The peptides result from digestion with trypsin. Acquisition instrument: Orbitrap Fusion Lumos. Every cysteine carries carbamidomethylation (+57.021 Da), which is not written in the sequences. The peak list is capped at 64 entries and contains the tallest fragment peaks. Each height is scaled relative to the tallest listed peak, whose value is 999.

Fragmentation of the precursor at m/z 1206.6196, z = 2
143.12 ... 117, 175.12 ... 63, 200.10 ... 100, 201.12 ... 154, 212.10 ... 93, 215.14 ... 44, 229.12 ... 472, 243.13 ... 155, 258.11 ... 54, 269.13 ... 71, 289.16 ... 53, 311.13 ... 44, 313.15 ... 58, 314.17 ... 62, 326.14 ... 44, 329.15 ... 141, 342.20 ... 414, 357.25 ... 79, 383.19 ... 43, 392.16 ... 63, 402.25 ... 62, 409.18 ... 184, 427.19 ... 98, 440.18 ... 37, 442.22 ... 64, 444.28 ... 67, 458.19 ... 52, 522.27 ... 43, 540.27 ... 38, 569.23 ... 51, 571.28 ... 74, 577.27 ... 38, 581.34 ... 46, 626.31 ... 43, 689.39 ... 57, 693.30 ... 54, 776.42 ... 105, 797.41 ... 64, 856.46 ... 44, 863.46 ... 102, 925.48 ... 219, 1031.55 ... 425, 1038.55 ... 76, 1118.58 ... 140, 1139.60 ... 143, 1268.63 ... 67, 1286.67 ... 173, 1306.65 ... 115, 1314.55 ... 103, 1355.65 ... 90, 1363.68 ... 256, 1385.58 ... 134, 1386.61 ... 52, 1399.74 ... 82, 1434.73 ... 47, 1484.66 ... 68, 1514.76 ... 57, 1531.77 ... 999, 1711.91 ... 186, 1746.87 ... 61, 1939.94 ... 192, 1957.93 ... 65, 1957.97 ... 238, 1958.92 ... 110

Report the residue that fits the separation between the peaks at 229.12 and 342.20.
Delta = 113.08; match: leucine or isoleucine (L/I) (residue mass 113.08).

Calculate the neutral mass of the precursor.
The neutral mass is 2411.225 Da, from (m/z − 1.00728) × 2.

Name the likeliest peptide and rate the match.
1. DLILPNGGTPAGTSSPASSSSLLNR (high)

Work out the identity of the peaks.
175.12: y1+
201.12: a2+
212.10: internal PN
229.12: b2+
269.13: internal PNG
289.16: y2+
313.15: internal GGTP
326.14: internal PNGG
342.20: b3+
402.25: y3+
427.19: internal PNGGT
689.39: y6+
776.42: y7+
863.46: y8+
1031.55: y10+
1118.58: y11+
1306.65: y13+
1363.68: y14+
1514.76: y16-NH3+
1531.77: y16+
1746.87: y19+
1939.94: y21-H2O+
1957.97: y21+

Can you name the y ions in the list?
y1, y2, y3, y6, y7, y8, y10, y11, y13, y14, y16, y19 and y21.

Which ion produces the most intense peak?
Assignment for m/z 1531.77: y16+, i.e. the last 16 residues (PAGTSSPASSSSLLNR), charge 1+.

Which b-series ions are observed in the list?
b2 and b3.